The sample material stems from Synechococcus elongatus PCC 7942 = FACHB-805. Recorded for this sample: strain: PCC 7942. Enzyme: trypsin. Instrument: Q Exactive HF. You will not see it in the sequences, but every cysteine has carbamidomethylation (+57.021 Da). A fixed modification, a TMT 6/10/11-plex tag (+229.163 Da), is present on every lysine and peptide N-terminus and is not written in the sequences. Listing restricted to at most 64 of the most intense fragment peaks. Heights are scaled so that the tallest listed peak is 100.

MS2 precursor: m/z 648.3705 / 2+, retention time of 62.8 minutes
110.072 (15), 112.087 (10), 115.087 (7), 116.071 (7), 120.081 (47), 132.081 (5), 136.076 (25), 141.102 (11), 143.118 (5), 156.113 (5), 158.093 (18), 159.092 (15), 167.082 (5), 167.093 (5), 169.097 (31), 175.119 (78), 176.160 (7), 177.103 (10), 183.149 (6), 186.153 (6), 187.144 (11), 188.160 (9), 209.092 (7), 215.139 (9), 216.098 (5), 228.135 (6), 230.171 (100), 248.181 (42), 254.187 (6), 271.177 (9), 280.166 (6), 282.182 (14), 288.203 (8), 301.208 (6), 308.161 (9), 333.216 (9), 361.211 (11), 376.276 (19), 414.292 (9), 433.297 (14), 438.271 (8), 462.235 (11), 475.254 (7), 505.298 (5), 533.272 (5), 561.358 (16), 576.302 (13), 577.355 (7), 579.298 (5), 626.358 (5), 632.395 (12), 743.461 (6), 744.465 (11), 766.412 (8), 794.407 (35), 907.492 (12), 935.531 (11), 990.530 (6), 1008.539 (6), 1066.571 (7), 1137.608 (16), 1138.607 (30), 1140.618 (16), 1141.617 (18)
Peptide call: MNTAFLTLR
Estimated probability: 0.99
Other candidates: -
Modified residues: only the fixed ones
Chemical formula: C55[13C]4H99N14[15N]O15S
Bonds covered: 7 of 8
Measured neutral mass: 1294.726 Da
Stretches of unproven order: A4-F5
Peak assignments:
175.119  y1
288.203  y2
935.531  y8
361.211  b1
475.254  b2
576.302  b3
794.407  b5
907.492  b6
1008.539  b7
158.093  y1-NH3
271.177  y2-NH3
990.530  b7-H2O
333.216  a1
766.412  a5
112.087  Imm-R-NH3
120.081  Imm-F
230.171  whole tag